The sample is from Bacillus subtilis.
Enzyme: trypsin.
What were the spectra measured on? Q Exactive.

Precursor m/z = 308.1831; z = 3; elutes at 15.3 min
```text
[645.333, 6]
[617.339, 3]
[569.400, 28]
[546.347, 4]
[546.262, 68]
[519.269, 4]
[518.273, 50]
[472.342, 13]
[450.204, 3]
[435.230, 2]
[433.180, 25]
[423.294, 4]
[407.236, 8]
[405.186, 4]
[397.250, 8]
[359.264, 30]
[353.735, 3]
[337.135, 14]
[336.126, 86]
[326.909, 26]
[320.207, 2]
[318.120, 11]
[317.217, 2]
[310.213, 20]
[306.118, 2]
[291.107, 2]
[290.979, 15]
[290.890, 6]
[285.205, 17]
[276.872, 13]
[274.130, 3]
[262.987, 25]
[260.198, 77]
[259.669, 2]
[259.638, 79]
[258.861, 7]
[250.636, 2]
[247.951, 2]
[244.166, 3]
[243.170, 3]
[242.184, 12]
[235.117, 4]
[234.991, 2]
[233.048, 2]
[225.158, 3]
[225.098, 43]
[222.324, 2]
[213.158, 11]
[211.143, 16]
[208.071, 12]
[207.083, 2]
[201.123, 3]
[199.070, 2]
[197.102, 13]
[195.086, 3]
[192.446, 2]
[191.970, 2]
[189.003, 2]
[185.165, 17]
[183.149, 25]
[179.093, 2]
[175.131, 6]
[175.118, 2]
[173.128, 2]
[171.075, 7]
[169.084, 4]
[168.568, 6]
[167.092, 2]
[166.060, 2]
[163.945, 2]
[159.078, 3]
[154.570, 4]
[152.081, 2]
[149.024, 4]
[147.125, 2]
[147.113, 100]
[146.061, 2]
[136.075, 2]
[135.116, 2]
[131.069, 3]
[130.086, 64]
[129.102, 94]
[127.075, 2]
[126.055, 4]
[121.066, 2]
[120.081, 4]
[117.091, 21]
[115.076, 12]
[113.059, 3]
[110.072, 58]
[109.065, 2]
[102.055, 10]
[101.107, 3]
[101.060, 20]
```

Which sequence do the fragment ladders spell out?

For the precursor at m/z 308.1831 in charge state 3+, the neutral mass is 921.527 Da.

The y ions, taken from the C-terminus, build up from water plus a proton (19.018):
y1 147.113: +128.095 = K
y2 260.198: +113.085 = L/I
y3 359.264: +99.066 = V
y4 472.342: +113.078 = L/I
y5 569.400: +97.058 = P
Whole peptide (MH+) minus the last y ion: 353.13 = an open gap

Reading, N- to C-terminus: [353.13 Da]PLVLK (unresolved stretches are given as masses). Any L could be I.

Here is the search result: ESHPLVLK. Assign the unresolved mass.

The gap of 353.13 is ESH, calculated 353.134.
Whole peptide: calculated 921.528 Da, measured 921.527.

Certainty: 99%
Matched peaks: imm. K (101.107) | a1 (102.055) | imm. H (110.072) | y1-H2O (129.102) | y1-NH3 (130.086) | y1 (147.113) | b3-H2O++ (168.568) | internal PL-CO (183.149) | internal LV-CO (185.165) | internal SH-CO (197.102) | b2-H2O (199.070) | internal PL (211.143) | internal LV (213.158) | internal SH (225.098) | internal HP (235.117) | y2-NH3 (243.170) | y2 (260.198) | y5++ (285.205) | internal PLV (310.213) | b3-H2O (336.126) | y6++ (353.735) | y3 (359.264) | y7++ (397.250) | internal PLVL (423.294) | b4-H2O (433.180) | y4 (472.342) | b5-H2O (546.262) | y5 (569.400) | b6-H2O (645.333)